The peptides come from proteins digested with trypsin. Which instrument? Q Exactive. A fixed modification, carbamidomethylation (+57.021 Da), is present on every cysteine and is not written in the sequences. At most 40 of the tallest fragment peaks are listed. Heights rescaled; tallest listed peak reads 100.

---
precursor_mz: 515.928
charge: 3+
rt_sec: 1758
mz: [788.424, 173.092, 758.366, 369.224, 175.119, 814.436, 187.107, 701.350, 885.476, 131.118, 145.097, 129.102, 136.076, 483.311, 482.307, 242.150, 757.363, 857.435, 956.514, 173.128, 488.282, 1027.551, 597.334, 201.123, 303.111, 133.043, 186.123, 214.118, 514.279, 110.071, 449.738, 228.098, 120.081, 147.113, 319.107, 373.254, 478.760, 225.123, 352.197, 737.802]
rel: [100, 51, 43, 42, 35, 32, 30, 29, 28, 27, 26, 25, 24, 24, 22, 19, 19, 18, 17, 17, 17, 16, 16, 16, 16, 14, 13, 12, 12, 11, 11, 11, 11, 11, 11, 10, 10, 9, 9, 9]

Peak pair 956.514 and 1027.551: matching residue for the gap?
The match is alanine (A): gap 71.037, residue mass 71.037.

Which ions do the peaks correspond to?
- y1, 175.119
- y6, 701.350
- y7, 814.436
- y8, 885.476
- y9, 956.514
- y9²⁺, 478.760
- y10, 1027.551
- y10²⁺, 514.279
- b2, 201.123
- a2, 173.128
- AAA internal, 214.118
- ALG internal, 242.150
- CAA internal, 303.111
- SCA internal, 319.107
- immonium C(cam), 133.043

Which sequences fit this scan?
LSSCAAAALGKPEDR (confidence 0.99)
Apparently also in the isolation window: TAVCDIPPR, charge 2, m/z 514.76; its peaks: b2 173.092, y3 369.224, y4 482.307, y5 597.334, y6 757.363